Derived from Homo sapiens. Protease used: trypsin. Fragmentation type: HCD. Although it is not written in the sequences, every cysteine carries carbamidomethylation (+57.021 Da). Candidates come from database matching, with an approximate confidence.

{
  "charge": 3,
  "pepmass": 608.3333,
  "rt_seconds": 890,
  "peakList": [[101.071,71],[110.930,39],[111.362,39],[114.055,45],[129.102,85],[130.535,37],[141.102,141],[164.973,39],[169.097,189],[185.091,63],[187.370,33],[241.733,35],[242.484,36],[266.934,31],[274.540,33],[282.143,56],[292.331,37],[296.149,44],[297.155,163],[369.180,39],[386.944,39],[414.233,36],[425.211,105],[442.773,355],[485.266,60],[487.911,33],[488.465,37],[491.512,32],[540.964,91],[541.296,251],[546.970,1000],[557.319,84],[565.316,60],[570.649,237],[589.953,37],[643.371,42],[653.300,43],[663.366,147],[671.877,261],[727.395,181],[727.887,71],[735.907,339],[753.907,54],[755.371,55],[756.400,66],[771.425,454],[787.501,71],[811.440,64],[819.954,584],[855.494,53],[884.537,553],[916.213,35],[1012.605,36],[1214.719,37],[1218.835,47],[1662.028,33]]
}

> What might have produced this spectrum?
(ac)-AAPAQQTTQPGGGKRKGK, probability 99%

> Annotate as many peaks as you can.
Imm-Q = 101.071, b1 = 114.055, y1-18 = 129.102, internal AP-28 = 141.102, internal AP = 169.097, b2 = 185.091, b3 = 282.143, internal PAQ = 297.155, internal PAQQ = 425.211, y9(2+) = 442.773, y16(3+) = 546.970, y11(2+) = 557.319, y17(3+) = 570.649, y13-17(2+) = 663.366, y13(2+) = 671.877, y14-17(2+) = 727.395, y14(2+) = 735.907, y15(2+) = 771.425, y16-17(2+) = 811.440, y16(2+) = 819.954, y9 = 884.537, y10 = 1012.605